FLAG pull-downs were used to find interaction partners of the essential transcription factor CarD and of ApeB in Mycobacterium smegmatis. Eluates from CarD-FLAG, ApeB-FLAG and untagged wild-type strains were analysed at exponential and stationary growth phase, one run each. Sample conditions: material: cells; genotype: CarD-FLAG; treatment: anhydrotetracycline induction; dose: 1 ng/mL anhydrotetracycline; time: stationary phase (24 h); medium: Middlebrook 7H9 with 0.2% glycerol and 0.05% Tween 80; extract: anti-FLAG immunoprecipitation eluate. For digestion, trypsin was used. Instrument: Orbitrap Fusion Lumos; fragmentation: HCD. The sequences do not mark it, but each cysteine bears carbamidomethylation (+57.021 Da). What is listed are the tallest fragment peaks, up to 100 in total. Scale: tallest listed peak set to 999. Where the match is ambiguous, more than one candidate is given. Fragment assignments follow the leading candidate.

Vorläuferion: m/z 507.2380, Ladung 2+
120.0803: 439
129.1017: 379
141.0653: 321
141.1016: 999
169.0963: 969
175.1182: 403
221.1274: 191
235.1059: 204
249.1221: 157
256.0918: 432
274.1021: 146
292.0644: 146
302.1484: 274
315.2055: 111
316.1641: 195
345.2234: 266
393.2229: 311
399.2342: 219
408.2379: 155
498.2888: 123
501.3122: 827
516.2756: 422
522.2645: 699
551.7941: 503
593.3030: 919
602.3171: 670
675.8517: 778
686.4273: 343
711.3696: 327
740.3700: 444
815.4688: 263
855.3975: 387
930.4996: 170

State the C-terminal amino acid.
Arginine, i.e. R.

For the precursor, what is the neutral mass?
1012.461 Da = 2 × (m/z − 1.00728).

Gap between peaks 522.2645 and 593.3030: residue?
A residue mass of 71.0371, that of alanine (A), matches the observed gap of 71.0385.

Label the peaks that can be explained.
y1 +R at 175.1182, y3 +FA at 393.2229, y4 +E at 522.2645, y5 +A at 593.3030, y6 +F at 740.3700, y7 +D at 855.3975, b3 +GTD at 274.1021, b2-18 at 141.0653, b3-18 at 256.0918, Imm-F at 120.0803

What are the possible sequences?
GTDFAEFAR
Posterior probability: 99%

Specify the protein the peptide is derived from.
Oxidoreductase (MSMEI_2458, I7G6S5), residues 22 to 30; the same sequence is also encoded elsewhere (other genes: 1).

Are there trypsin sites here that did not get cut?
No missed sites.

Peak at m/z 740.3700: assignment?
m/z 740.3700, ion y6, the last 6 residues (FAEFAR), charge 1+.